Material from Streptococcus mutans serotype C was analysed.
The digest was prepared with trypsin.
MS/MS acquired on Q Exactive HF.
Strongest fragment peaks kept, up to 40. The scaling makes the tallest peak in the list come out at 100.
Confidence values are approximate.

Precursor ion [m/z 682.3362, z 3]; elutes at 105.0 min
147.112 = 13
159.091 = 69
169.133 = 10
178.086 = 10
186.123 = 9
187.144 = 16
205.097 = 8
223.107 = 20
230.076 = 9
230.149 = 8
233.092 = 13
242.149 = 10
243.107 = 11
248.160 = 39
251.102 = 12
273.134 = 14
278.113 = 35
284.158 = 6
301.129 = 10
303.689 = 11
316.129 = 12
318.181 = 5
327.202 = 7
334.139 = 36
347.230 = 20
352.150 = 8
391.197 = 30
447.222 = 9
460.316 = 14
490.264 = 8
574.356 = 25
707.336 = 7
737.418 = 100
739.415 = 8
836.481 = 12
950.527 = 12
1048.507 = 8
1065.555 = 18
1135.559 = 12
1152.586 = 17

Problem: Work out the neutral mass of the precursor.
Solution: 2043.987 Da, where the mass equals 3 times (m/z − 1.00728).

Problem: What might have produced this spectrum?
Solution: YSTIQNWSDNVYNLVTK, 99%

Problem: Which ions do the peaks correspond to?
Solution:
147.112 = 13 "y1"
159.091 = 69 "imm. W"
169.133 = 10 "unassigned"
178.086 = 10 "unassigned"
186.123 = 9 "unassigned"
187.144 = 16 "unassigned"
205.097 = 8 "unassigned"
223.107 = 20 "a2"
230.076 = 9 "internal DN"
230.149 = 8 "y2-H2O"
233.092 = 13 "b2-H2O"
242.149 = 10 "internal IQ"
243.107 = 11 "internal QN"
248.160 = 39 "y2"
251.102 = 12 "b2"
273.134 = 14 "internal NW-CO"
278.113 = 35 "internal YN"
284.158 = 6 "unassigned"
301.129 = 10 "internal NW"
303.689 = 11 "unassigned"
316.129 = 12 "unassigned"
318.181 = 5 "unassigned"
327.202 = 7 "internal NLV"
334.139 = 36 "b3-H2O"
347.230 = 20 "y3"
352.150 = 8 "b3"
391.197 = 30 "internal YNL"
447.222 = 9 "b4-H2O"
460.316 = 14 "y4"
490.264 = 8 "internal VYNL"
574.356 = 25 "y5"
707.336 = 7 "b6"
737.418 = 100 "y6"
739.415 = 8 "unassigned"
836.481 = 12 "y7"
950.527 = 12 "y8"
1048.507 = 8 "unassigned"
1065.555 = 18 "y9"
1135.559 = 12 "y10-NH3"
1152.586 = 17 "y10"